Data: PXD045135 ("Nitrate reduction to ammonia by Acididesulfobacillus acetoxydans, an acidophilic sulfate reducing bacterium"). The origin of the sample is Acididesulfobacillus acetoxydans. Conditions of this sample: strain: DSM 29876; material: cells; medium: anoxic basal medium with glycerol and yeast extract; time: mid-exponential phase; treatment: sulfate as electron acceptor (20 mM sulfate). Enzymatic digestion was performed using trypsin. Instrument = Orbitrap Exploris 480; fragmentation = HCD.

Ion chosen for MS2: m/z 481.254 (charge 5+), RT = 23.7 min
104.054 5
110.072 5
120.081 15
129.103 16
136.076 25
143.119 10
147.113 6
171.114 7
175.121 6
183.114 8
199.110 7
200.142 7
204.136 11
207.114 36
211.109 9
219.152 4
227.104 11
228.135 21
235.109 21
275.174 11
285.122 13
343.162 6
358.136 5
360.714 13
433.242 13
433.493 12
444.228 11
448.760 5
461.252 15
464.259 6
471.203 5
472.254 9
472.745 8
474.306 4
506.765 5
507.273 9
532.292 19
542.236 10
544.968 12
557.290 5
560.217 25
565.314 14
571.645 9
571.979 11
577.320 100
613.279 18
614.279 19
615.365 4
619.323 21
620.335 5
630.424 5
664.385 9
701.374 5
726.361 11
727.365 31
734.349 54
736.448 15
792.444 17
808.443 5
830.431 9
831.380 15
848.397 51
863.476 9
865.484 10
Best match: MAGGQDIPIEERAGKEIREFR, strong, 90%
Molecular formula: C102H168N32O33S
Monoisotopic mass: 2401.2172 Da
Explained intensity: 23%
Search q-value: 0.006
Neutral mass: 2401.234 Da
Residues whose order the peaks leave open: M1-D6, E11-E16, I17-F20
Peak labels: 104.05 -> immonium M, 120.08 -> immonium F, 175.12 -> y1, 358.14 -> internal-GGQD, 360.71 -> y5^2+, 464.26 -> y11^3+, 507.27 -> y12^3+, 544.97 -> y13^3+, 560.22 -> b6, 577.32 -> y14^3+, 808.44 -> y13-NH3^2+, 865.48 -> y14^2+
Looks chimeric with: AYLAAWHE, charge 2, m/z 480.74; its peaks: 235.11 -> b2, 285.12 -> y2, 471.20 -> y3, 542.24 -> y4, 613.28 -> y5, 726.36 -> y6